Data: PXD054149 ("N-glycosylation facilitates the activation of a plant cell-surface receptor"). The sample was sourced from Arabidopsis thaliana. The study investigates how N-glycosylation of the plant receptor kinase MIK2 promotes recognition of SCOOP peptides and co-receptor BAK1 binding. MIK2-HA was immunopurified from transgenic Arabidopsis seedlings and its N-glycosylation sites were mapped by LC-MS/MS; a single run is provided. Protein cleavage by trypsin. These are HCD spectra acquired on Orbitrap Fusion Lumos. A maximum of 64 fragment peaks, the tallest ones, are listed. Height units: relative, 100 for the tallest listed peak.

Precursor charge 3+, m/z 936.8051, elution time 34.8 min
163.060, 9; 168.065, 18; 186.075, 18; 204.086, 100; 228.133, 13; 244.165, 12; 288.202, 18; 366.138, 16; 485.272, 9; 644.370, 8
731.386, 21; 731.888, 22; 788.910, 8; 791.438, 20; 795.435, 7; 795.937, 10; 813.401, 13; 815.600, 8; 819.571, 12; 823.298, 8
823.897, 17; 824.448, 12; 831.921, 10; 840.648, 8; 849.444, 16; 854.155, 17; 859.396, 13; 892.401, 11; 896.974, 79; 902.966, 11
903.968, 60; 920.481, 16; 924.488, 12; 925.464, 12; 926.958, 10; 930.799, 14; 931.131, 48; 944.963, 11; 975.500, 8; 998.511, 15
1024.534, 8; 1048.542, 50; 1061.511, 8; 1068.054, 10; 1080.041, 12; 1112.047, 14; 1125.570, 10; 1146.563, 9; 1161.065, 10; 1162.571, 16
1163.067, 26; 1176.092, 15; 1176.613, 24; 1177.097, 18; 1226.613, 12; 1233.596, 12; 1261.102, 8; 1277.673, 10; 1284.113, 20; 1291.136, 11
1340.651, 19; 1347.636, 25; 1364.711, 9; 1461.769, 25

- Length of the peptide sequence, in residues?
  Residue count: 24.

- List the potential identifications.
  KLNETTD[Carbamidomethyl]SSISNPSTKQEFLNEIR (confidence 0.90)

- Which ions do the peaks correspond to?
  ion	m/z
y_2	288.202
b_4	485.272
y_5	644.370
y_12²⁺	731.386
y_12²⁺ iso1	731.888
y_6	791.438
y_14²⁺	831.921
y_7	920.481
parent-H2O³⁺	930.799
parent-NH3³⁺	931.131
b_17²⁺	944.963
y_17²⁺	975.500
y_8	1048.542
y_18²⁺	1061.511
y_19²⁺	1112.047
b_10	1146.563
y_20²⁺	1162.571
y_20²⁺ iso1	1163.067
b_11	1233.596
b_22²⁺	1261.102
y_10	1277.673
y_22²⁺	1284.113
y_23²⁺	1340.651
b_12	1347.636
y_11	1364.711
y_12	1461.769

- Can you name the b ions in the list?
  b4, b10, b11, b12, b17 and b22.

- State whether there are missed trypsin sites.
  The missed-cleavage count is 2, with no cut after K1 and K16.

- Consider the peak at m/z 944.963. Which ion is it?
  What appears at m/z 944.963 is b_17²⁺, namely the first 17 residues (KLNETTDSSISNPSTKQ), charge 2+.

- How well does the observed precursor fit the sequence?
  The error is -0.1 ppm relative to the theoretical m/z of 936.8052.